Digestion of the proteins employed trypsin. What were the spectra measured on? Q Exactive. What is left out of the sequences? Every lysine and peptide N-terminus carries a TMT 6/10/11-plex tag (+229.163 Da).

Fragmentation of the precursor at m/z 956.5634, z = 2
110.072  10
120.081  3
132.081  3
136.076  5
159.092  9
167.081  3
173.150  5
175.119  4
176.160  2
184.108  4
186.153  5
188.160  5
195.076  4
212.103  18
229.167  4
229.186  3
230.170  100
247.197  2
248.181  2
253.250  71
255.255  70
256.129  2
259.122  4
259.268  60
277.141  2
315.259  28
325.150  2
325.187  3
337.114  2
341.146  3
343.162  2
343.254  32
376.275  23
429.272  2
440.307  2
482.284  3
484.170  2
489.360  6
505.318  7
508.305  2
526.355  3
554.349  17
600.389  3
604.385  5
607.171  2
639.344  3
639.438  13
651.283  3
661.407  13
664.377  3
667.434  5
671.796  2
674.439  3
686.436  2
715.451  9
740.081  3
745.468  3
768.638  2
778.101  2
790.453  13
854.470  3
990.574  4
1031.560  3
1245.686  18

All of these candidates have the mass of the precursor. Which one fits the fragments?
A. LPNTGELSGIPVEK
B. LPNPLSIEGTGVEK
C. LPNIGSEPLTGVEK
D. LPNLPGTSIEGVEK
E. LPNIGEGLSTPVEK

LPNLPGTSIEGVEK, choice D.

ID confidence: near certain
Assignments:
- cleaved tag, 230.170
- internal-PGT, 256.129
- a1, 315.259
- internal-PNL, 325.187
- internal-PGTS, 343.162
- b1, 343.254
- y1, 376.275
- b2, 440.307
- y2, 505.318
- a3, 526.355
- b3, 554.349
- y3, 604.385
- a4, 639.438
- y4, 661.407
- b4, 667.434
- y5, 790.453
- y7, 990.574
- y10, 1245.686